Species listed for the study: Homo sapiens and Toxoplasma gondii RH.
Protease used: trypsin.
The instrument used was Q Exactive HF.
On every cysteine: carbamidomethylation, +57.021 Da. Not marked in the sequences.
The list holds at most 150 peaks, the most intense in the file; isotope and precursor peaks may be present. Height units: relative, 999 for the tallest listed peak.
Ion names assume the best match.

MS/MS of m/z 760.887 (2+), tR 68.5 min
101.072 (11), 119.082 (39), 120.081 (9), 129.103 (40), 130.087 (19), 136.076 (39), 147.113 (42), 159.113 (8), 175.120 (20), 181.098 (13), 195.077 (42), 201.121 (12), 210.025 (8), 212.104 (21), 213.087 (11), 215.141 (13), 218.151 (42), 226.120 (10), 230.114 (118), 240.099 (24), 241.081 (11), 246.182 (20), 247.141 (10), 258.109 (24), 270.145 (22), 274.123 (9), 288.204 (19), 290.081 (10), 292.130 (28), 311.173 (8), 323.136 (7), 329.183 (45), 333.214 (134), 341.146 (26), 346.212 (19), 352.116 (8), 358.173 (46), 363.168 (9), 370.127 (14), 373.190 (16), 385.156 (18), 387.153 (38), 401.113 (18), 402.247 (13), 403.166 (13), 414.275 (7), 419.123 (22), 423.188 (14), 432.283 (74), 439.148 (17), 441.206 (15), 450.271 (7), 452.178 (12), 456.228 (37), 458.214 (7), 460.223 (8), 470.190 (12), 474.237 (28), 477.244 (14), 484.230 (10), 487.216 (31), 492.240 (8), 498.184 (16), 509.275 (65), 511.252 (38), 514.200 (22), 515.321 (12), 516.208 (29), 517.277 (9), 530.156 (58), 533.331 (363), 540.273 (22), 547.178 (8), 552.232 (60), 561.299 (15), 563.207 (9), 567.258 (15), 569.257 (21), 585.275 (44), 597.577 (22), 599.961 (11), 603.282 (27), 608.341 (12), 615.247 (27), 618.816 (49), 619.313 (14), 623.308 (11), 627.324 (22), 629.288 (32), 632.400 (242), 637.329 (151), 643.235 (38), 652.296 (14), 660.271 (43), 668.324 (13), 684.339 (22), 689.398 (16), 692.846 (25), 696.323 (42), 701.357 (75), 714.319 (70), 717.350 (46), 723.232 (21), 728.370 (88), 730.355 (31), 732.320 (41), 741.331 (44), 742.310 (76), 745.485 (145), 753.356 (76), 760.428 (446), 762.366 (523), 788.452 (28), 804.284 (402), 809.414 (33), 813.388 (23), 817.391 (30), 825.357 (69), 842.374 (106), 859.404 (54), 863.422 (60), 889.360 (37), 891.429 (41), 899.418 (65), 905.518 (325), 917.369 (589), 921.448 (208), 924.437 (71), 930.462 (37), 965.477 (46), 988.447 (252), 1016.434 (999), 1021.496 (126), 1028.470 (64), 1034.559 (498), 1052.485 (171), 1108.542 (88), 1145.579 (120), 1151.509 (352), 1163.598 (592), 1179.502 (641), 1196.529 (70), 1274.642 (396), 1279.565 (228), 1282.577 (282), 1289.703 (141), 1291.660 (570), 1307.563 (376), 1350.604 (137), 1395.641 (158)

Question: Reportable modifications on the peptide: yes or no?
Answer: No, none.

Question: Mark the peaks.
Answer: y1 = 147.113, y2 = 246.182, y3 = 333.214, y4 = 432.283, y5 = 533.331, y6 = 632.400, y7 = 745.485, y8 = 905.518, y9 = 1034.559, y10 = 1163.598, y11 = 1291.660, b2 = 230.114, b3 = 358.173, b4 = 487.216, b8 = 988.447, y1-H2O = 129.103, y1-NH3 = 130.087, y4-H2O = 414.275, y5-H2O = 515.321, y9-NH3++ = 509.275, y11-NH3 = 1274.642, y11-H2O++ = 637.329, y12-H2O++ = 701.357, b2-H2O = 212.104, b2-NH3 = 213.087, b3-NH3 = 341.146, b4-NH3 = 470.190, int(CLV) = 373.190, int(ECL-H2O) = 385.156, int(QEE) = 387.153, int(EEC-H2O) = 401.113, int(ECL) = 403.166, int(EEC) = 419.123, int(CLVT) = 474.237, imm. Q = 101.072

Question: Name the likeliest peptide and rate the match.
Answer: TQQEECLVTVSVK (confident)

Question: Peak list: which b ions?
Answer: b2, b3, b4 and b8.